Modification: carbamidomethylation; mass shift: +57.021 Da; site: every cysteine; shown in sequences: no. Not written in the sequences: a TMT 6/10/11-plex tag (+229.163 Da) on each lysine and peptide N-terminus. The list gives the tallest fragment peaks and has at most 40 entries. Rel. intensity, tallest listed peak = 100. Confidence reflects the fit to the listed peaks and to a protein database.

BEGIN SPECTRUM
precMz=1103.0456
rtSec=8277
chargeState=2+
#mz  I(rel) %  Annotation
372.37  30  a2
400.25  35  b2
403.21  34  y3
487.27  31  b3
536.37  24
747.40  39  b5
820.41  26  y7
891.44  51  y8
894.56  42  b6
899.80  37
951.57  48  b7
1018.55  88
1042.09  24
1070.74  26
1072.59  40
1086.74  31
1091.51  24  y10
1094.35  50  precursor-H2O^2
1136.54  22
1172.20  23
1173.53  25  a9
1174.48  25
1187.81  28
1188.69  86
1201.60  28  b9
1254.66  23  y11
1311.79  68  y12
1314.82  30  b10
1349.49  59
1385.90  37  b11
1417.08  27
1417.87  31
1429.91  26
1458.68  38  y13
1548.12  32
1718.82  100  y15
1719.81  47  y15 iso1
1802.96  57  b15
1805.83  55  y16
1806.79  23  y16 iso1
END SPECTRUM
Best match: GISPYFGYSIAGNMDLDR
Estimated probability: 99%
Next best: n/a
Theoretical neutral mass: 2204.0775 Da
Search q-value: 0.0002
Source protein: Integrin alpha-6 (ITGA6, P23229)
Protein positions: 466-483
Measured neutral mass: 2204.077 Da
Order taken from the database: G1-I2, P4-Y5, G12-D15, L16-R18

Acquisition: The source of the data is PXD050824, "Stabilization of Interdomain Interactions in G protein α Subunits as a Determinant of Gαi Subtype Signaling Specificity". organism=Homo sapiens. enzyme=trypsin. Which instrument and fragmentation? Orbitrap Fusion and CID. Low-resolution MS/MS; allow 0.5 m/z on fragment masses.